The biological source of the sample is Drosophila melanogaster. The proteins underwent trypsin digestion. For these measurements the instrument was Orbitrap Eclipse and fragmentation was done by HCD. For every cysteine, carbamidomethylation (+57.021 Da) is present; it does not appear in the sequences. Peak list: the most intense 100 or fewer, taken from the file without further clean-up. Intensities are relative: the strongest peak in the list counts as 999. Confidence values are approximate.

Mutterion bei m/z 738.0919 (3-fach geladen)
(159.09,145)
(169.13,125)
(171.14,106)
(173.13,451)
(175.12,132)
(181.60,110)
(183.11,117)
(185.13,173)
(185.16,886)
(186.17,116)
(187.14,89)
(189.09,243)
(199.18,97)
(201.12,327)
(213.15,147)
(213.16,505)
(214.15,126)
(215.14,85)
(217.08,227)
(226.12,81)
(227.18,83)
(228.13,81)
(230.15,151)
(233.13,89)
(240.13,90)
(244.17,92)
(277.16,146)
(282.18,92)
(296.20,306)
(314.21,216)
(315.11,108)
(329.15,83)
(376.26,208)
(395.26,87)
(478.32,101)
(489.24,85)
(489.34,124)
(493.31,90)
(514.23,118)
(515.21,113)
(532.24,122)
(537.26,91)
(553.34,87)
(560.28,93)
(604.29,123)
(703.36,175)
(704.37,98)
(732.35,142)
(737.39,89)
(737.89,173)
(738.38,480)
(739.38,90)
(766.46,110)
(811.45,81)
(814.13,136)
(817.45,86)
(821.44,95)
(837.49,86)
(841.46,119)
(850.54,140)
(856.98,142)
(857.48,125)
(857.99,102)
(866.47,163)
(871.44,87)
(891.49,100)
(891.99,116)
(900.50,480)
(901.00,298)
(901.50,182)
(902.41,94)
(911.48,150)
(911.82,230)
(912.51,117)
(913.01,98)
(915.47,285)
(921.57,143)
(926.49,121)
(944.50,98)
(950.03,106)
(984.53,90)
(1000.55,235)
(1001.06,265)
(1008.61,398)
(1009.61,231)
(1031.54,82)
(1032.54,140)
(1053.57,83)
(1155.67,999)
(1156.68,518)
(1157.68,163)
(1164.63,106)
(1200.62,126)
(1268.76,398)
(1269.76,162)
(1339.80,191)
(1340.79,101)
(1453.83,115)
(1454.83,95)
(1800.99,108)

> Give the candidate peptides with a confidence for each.
IVTVSGTTNAIFSAFTLITKK
Reliability: confident

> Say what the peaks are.
173.13 internal-VT-CO
183.11 internal-VT-H2O
185.13 internal-AI
185.16 a2
186.17 a2 M+1
187.14 internal-TL-CO
199.18 internal-LI-CO
201.12 internal-VT
213.16 b2
215.14 internal-TL
227.18 internal-LI
230.15 internal-TK
296.20 b3-H2O
314.21 b3
376.26 y3
395.26 b4-H2O
489.34 y4
850.54 y7
856.98 y16^2
857.48 y16^2 M+1
891.49 y17-H2O^2
891.99 y17-H2O^2 M+1
900.50 y17^2
901.00 y17^2 M+1
901.50 y17^2 M+2
921.57 y8
926.49 b10-H2O
944.50 b10
950.03 y18^2
1000.55 y19^2
1001.06 y19^2 M+1
1008.61 y9
1009.61 y9 M+1
1155.67 y10
1156.68 y10 M+1
1157.68 y10 M+2
1268.76 y11
1269.76 y11 M+1
1339.80 y12
1340.79 y12 M+1
1453.83 y13
1454.83 y13 M+1
Likely also present: SEPSRLQALAM[+15.9949]QFVDKVTNLVDVNEK, charge 4, m/z 737.64; its peaks: b2 217.08, y5 604.29, y6 703.36, y9 1031.54, b10 1053.57